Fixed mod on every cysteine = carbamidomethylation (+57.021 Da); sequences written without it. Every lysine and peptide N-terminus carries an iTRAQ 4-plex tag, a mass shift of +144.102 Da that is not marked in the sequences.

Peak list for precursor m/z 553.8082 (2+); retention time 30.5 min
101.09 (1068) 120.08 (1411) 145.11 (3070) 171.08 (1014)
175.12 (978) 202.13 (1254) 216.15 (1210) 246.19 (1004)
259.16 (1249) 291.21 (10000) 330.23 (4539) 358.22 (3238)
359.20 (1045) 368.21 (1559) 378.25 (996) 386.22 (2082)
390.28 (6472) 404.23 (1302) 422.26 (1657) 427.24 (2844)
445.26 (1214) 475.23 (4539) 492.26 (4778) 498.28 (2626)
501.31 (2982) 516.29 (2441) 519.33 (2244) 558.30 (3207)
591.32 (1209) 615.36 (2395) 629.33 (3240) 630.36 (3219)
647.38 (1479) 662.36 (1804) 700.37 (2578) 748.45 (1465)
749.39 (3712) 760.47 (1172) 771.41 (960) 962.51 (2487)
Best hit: GGVSAVP[Oxidation]GFR - medium
Neutral mass: 1105.602 Da
Identified fragments: 175.12 = y1 | 492.26 = y4 | 591.32 = y5 | 662.36 = y6 | 749.39 = y7 | 202.13 = b1 | 259.16 = b2 | 358.22 = b3 | 445.26 = b4 | 516.29 = b5 | 615.36 = b6 | 475.23 = y4-NH3 | 427.24 = b4-H2O | 498.28 = b5-H2O | 330.23 = a3 | 171.08 = P[Oxidation]G internal | 120.08 = immonium F | 145.11 = whole tag

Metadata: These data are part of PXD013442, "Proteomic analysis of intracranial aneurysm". Material from Homo sapiens was analysed. Conditions of this sample: material: brain vessel tissue; groups in itraq mix: control and three intracranial aneurysm subgroups (pooled). Digestion of the proteins employed trypsin. Fragment spectra were generated by HCD and measured on LTQ Orbitrap.